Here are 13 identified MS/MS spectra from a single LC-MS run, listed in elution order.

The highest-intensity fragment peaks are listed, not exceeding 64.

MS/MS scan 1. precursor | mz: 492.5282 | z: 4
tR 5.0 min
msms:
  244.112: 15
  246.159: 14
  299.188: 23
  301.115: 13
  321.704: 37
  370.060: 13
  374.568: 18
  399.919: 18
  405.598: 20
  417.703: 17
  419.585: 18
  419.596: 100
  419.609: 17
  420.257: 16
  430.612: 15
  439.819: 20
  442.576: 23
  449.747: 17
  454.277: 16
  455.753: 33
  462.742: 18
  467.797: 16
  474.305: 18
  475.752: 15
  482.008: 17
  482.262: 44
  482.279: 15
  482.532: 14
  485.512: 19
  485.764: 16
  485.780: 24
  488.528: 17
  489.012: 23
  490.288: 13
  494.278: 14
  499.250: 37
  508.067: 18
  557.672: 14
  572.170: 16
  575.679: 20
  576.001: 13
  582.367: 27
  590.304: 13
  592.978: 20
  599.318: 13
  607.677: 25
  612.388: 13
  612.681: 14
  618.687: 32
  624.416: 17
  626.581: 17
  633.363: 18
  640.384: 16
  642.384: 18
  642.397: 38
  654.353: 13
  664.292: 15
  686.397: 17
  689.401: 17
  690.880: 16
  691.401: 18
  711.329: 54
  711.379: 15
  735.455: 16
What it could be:
* (ac)-AGEKAPDTKEKKPAAKKAG | 0.90
Formula: C85H147N25O28; Explained intensity: 33%; From protein: Large ribosomal subunit protein eL6 (Rpl6, P47911); Protein positions: 2-20
Peak labels:
- y(5), 474.305
- y(7), 642.397
- y(7)++, 321.704
- y(12)+++, 419.596
- y(13)++, 686.397
- y(14)+++, 490.288
- y(18)+++, 618.687
- b(5), 499.250
- b(7), 711.329
- b(11)++, 599.318
- b(12)+++, 442.576
- b(17)+++, 607.677
- b(11)-H2O++, 590.304
- b(12)-H2O++, 654.353

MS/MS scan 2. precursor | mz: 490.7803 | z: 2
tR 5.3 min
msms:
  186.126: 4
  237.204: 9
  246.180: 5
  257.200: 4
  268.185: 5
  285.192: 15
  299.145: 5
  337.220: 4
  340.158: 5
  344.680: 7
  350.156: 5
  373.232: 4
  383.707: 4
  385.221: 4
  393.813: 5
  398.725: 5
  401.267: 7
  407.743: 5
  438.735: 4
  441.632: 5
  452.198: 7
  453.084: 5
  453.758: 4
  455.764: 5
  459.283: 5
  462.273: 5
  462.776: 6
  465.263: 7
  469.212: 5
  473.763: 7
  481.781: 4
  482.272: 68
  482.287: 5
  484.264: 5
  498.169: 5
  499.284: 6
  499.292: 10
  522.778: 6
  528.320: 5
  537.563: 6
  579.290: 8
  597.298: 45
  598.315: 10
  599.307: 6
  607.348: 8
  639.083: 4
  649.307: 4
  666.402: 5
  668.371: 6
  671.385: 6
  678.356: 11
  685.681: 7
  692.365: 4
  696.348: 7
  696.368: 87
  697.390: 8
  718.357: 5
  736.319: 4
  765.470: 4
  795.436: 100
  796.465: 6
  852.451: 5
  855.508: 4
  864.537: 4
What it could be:
* GKVVDPTHK | 0.99
Formula: C43H73N13O13; Explained intensity: 58%
Peak labels:
- y(3), 385.221
- y(4), 482.272
- y(5), 597.298
- y(6), 696.368
- y(7), 795.436
- y(8)++, 462.273
- b(2), 186.126
- b(3), 285.192
- b(5), 499.284
- b(7), 697.390
- y(5)-H2O, 579.290
- y(6)-H2O, 678.356
- y(8)-NH3++, 453.758
- a(3), 257.200
- prec-H2O++, 481.781
- prec-H2O++ isotope, 482.287

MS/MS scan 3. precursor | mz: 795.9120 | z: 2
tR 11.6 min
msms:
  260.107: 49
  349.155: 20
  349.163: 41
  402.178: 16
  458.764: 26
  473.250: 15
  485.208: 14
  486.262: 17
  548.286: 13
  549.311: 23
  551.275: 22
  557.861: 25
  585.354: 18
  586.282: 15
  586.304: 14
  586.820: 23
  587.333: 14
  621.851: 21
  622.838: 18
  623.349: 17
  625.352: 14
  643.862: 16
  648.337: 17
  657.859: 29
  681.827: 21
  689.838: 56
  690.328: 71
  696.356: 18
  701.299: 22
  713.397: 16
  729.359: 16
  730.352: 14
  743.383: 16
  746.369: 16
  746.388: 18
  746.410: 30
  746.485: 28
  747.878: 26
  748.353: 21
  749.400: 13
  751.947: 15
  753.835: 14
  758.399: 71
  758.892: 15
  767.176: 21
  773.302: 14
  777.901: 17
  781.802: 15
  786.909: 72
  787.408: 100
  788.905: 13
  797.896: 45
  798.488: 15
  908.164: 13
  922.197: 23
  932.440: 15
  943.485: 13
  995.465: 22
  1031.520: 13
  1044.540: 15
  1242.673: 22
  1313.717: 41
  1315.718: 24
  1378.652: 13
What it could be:
* PNHVVTTIENLPAEG | 0.99
Formula: C69H111N19O24; Explained intensity: 27%; From protein: Solute carrier family 35 member F1 (Slc35f1, Q8BGK5); Protein positions: 20-34
Peak labels:
- y(5), 486.262
- y(7), 729.359
- y(9), 943.485
- y(10), 1044.540
- y(12), 1242.673
- b(3), 349.163
- b(6), 648.337
- b(7), 749.400
- b(12), 1315.718
- b(14)++, 758.399
- prec-H2O++, 786.909
- prec-NH3++, 787.408

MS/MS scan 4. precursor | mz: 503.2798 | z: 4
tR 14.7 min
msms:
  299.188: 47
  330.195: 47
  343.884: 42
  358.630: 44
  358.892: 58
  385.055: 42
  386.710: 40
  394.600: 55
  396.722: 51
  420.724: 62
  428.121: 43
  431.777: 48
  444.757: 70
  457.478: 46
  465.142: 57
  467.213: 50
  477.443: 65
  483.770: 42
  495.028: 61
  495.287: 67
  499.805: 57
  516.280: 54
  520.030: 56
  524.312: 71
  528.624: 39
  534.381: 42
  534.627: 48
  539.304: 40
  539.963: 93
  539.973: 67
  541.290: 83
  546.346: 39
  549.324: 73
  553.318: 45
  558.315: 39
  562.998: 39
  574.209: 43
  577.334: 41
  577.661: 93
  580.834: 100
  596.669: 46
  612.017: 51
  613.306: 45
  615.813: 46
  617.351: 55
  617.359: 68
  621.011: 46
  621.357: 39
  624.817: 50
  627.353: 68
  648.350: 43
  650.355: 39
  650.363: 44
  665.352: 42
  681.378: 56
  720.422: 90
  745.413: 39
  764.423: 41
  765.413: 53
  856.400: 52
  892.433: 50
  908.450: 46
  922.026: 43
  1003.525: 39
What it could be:
* RYSGKKPATLGSNTRLFN | 0.90
Formula: C88H144N28O26; Explained intensity: 20%; From protein: UDP-glucuronosyltransferase 2A3 (Ugt2a3, Q8BWQ1); Protein positions: 338-355
Peak labels:
- y(4), 549.324
- y(5), 650.363
- y(8), 908.450
- b(6), 720.422
- b(8)++, 444.757
- b(9)++, 495.287
- b(15)+++, 539.963
- b(16)+++, 577.661
- y(9)-H2O, 1003.525
- y(14)-NH3++, 765.413

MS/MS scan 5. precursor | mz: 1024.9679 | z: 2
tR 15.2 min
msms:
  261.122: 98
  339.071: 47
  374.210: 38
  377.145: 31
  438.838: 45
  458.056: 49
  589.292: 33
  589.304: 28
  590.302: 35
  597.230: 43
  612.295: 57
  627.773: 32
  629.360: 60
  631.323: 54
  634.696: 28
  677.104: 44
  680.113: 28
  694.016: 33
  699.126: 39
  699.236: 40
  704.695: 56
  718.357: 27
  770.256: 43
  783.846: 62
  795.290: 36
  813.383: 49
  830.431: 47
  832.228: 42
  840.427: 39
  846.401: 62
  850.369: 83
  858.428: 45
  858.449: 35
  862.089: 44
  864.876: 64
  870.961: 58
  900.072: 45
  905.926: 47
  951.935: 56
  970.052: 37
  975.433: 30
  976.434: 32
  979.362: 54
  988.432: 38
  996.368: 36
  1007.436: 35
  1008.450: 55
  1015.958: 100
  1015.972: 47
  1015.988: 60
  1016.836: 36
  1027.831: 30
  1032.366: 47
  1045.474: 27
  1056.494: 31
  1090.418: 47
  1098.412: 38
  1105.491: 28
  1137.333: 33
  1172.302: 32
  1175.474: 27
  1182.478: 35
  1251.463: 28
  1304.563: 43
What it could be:
* ATKAEEDLSEEEQSQLNQ | 0.90
Formula: C82H133N23O38; Explained intensity: 24%; From protein: Nitric oxide-associated protein 1 (Noa1, Q9JJG9); Protein positions: 413-430
Peak labels:
- y(2), 261.122
- y(3), 374.210
- y(5), 589.292
- y(7), 846.401
- y(8), 975.433
- b(8), 858.428
- b(17)++, 951.935
- b(6)-H2O, 612.295
- b(8)-H2O, 840.427
- b(10)-H2O, 1056.494
- a(8), 830.431
- prec-H2O++, 1015.958
- y(8) isotope, 976.434

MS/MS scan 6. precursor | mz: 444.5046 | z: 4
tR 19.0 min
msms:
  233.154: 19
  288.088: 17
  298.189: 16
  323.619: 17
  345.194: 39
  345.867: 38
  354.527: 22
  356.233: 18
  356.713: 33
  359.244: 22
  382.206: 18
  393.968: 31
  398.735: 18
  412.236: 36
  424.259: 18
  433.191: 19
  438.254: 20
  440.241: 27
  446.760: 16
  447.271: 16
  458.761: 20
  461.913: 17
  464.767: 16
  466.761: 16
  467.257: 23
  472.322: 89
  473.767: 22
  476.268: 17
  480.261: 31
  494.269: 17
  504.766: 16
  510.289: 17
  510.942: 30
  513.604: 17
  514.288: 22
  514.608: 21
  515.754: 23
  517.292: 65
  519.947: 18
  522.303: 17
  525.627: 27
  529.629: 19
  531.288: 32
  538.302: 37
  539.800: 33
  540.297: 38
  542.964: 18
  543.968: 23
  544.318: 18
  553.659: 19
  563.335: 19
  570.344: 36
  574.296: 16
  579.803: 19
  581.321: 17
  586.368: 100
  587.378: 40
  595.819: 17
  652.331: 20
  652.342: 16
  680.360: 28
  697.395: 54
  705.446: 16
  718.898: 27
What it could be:
* ARARKEYWQNLRIA | 0.90
Formula: C79H127N27O20; Explained intensity: 26%; From protein: Betaine--homocysteine S-methyltransferase 1 (Bhmt, O35490); Protein positions: 345-358
Peak labels:
- y(3), 359.244
- y(4), 472.322
- y(5), 586.368
- b(6)++, 356.713
- b(7)++, 438.254
- b(8)++, 531.288
- b(8)+++, 354.527
- b(10)++, 652.331
- y(6)-NH3, 697.395
- y(10)-NH3++, 652.342
- prec-NH3++++, 440.241

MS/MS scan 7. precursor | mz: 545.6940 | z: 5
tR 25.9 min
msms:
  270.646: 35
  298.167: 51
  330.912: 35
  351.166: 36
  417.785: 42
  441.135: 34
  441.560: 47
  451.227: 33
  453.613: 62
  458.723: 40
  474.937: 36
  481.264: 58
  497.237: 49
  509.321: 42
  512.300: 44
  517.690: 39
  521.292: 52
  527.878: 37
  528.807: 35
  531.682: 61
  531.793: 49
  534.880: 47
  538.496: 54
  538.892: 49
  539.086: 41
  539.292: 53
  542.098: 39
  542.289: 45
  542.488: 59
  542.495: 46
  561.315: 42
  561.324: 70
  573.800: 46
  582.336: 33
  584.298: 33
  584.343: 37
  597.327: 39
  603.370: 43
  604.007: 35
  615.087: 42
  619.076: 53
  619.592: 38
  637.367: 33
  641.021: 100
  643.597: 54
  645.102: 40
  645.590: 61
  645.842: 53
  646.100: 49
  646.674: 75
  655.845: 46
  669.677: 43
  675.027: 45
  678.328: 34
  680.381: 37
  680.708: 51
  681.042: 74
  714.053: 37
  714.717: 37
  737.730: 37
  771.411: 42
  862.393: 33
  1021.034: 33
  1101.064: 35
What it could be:
* QQKEATTEQQLRELFEKQKFKS | 0.90
Formula: C119H194N34O39; Explained intensity: 15%; From protein: Betaine--homocysteine S-methyltransferase 1 (Bhmt, O35490); Protein positions: 384-405
Peak labels:
- y(5), 637.367
- y(8)++, 521.292
- y(16)+++, 680.381
- y(17)+++, 714.053
- y(18)+++, 737.730
- b(8)++, 458.723
- b(4)-NH3, 497.237
- prec-H2O^5, 542.098
- prec-NH3^5, 542.289
- prec-NH3^5 isotope, 542.488

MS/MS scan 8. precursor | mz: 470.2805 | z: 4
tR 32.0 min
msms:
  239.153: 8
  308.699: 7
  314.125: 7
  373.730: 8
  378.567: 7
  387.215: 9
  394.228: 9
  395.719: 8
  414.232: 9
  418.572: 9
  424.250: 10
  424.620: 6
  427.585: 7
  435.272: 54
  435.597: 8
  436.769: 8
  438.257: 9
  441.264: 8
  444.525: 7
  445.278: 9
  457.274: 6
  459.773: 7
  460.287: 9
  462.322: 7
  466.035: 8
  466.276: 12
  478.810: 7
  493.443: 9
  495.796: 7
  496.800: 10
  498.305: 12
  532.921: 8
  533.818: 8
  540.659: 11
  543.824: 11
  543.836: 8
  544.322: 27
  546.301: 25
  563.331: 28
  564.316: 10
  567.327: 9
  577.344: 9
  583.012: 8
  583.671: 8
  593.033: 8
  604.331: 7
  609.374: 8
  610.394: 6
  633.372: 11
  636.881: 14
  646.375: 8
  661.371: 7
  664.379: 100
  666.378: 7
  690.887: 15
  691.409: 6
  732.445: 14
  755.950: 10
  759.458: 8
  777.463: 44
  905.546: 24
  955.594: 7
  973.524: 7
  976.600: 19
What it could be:
* (ac)-AQKKYLQAKLTQFLR | 0.99
Formula: C87H144N24O22; Explained intensity: 44%; From protein: NEDD8 ultimate buster 1 (Nub1, P54729); Protein positions: 2-16
Peak labels:
- y(3), 435.272
- y(4), 563.331
- y(5), 664.379
- y(6), 777.463
- y(8), 976.600
- y(10)++, 609.374
- b(4), 498.305
- b(5), 661.371
- y(4)-NH3, 546.301
- y(6)-H2O, 759.458
- y(9)-H2O++, 543.824
- y(9)-NH3++, 544.322
- a(5), 633.372

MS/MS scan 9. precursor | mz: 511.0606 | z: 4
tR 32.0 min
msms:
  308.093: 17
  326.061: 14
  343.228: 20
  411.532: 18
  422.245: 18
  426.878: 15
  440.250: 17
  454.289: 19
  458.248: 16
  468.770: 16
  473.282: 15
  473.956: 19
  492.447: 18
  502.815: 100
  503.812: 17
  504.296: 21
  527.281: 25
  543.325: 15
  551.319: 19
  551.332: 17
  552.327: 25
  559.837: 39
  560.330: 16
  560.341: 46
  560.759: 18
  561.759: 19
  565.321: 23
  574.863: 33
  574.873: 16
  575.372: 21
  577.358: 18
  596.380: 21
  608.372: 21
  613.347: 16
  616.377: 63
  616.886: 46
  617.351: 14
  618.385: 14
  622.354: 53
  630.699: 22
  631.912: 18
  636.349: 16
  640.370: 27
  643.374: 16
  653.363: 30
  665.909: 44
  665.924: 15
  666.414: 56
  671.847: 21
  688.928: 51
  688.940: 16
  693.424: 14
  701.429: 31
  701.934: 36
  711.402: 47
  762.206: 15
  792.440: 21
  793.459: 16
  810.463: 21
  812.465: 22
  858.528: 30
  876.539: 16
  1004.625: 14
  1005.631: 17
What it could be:
* DPKVSLAVLNPYIKRTVK | 0.90
Formula: C94H161N25O25; Explained intensity: 44%; From protein: ATP synthase peripheral stalk subunit OSCP, mitochondrial (Atp5po, Q9DB20); Protein positions: 71-88
Peak labels:
- y(7)++, 454.289
- y(8), 1004.625
- y(8)++, 502.815
- y(9)++, 559.837
- y(10)++, 616.377
- y(11)++, 665.909
- y(12)++, 701.429
- b(4), 440.250
- b(5), 527.281
- b(6), 640.370
- b(7), 711.402
- b(8), 810.463
- y(9)-NH3++, 551.319
- b(4)-H2O, 422.245
- b(6)-H2O, 622.354
- y(9)++ isotope, 560.341
- y(11)++ isotope, 666.414
- y(12)++ isotope, 701.934
- y(8) isotope, 1005.631

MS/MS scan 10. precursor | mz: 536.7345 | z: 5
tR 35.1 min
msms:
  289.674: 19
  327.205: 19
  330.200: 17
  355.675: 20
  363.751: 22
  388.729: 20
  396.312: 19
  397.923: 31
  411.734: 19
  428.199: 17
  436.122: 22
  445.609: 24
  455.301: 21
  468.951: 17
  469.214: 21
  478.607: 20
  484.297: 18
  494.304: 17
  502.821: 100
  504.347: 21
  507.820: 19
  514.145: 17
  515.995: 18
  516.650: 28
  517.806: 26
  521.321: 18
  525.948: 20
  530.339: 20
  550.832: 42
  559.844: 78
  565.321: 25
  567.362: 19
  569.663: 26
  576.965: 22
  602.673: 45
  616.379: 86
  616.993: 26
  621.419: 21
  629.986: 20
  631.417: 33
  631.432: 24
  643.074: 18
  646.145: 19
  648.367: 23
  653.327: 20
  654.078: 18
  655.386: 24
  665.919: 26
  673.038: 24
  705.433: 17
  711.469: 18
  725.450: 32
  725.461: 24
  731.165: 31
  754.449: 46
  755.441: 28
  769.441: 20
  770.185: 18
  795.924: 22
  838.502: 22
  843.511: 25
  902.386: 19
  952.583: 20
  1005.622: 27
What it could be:
* VGQLLKDPKVSLAVLNPYIKRTVK | 0.90
Formula: C124H215N33O32; Explained intensity: 32%; From protein: ATP synthase peripheral stalk subunit OSCP, mitochondrial (Atp5po, Q9DB20); Protein positions: 65-88
Peak labels:
- y(5), 631.432
- y(8)++, 502.821
- y(9)++, 559.844
- y(10)++, 616.379
- y(11)++, 665.919
- b(7), 754.449
- b(9)+++, 327.205
- b(15)+++, 521.321
- b(16)++, 838.502
- y(3)-NH3, 330.200
- y(6)-H2O++, 363.751
- y(9)-H2O++, 550.832
- b(5)-NH3, 494.304
- b(6)-H2O, 621.419

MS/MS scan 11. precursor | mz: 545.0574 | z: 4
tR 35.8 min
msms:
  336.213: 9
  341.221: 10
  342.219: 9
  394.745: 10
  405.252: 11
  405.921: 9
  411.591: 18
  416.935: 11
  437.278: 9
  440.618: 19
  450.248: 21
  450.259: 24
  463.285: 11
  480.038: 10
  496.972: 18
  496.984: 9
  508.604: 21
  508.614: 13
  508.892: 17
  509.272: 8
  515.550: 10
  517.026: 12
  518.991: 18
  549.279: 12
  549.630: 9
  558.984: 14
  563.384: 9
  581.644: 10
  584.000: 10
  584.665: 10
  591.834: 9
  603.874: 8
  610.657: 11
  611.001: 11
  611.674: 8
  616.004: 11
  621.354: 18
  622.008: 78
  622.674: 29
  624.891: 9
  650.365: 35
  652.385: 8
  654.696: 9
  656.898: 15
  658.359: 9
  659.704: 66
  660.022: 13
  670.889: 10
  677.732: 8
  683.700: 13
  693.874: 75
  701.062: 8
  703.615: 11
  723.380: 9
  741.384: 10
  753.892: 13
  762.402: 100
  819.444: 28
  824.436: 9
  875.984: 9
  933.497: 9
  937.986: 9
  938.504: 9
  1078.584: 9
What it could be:
* SIINIIHSSLAEPRVSVREG | 0.90
Formula: C94H161N29O30; Explained intensity: 41%; From protein: Fatty acid synthase (Fasn, P19096); Protein positions: 2485-2504
Peak labels:
- y(8)++, 450.259
- y(12)++, 650.365
- y(13)++, 693.874
- y(14)++, 762.402
- y(14)+++, 508.604
- y(16)+++, 584.000
- y(17)+++, 622.008
- y(18)+++, 659.704
- y(14)-NH3++, 753.892
- IIN internal, 341.221

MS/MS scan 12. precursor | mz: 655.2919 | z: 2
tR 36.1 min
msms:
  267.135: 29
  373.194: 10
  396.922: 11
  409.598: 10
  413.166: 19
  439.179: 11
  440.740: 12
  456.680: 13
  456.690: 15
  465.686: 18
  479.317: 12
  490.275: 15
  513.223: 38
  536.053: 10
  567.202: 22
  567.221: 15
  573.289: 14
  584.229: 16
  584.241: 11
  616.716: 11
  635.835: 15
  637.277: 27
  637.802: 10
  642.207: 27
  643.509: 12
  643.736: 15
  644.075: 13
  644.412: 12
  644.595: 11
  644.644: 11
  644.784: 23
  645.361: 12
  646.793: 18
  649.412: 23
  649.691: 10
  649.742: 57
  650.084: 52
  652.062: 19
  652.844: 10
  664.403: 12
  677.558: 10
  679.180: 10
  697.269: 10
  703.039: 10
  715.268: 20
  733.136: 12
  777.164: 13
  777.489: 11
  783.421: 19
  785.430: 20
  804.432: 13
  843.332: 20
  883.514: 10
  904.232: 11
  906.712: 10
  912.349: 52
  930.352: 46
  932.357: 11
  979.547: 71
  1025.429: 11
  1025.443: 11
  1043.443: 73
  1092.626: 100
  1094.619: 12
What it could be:
* QADGPDMQSLFT | 0.90
Formula: C55H84N14O21S; Explained intensity: 23%; From protein: Apolipoprotein A-II (Apoa2, P09813); Protein positions: 24-35
Peak labels:
- y(2), 267.135
- b(6), 584.229
- b(7), 715.268
- b(8), 843.332
- b(9), 930.352
- b(10), 1043.443
- b(6)-NH3, 567.202
- b(7)-H2O, 697.269
- b(9)-H2O, 912.349
- b(10)-H2O, 1025.429

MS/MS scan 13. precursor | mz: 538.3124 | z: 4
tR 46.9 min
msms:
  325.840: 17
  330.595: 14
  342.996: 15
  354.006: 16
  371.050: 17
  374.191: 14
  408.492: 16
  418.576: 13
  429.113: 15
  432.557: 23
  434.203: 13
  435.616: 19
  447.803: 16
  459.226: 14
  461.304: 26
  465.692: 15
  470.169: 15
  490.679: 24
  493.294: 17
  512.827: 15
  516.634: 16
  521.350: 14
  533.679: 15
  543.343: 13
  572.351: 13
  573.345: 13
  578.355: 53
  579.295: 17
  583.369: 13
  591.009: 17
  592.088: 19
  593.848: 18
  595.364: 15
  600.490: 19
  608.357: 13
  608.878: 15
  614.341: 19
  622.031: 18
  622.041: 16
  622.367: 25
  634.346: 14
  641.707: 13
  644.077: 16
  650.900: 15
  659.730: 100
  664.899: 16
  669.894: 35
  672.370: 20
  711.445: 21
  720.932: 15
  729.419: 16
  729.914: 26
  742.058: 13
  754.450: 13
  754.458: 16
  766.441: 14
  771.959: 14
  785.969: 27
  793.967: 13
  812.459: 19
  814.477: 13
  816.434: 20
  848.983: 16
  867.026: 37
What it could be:
* (ac)-MLMPKKNRIAIYELLFK | 0.90
Formula: C101H168N24O23S2; Explained intensity: 25%
Peak labels:
- y(6), 812.459
- y(12)++, 754.450
- y(14)++, 867.026
- y(14)+++, 578.355
- y(15)+++, 622.031
- y(16)+++, 659.730
- b(11)++, 669.894
- y(15)+++ isotope, 622.367

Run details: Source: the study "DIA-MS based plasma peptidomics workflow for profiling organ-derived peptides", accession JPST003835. The specimen is from Mus musculus. Sample conditions: material: liver; extract: endogenous peptide extract. Undigested sample; no protease applied. Acquired on timsTOF HT.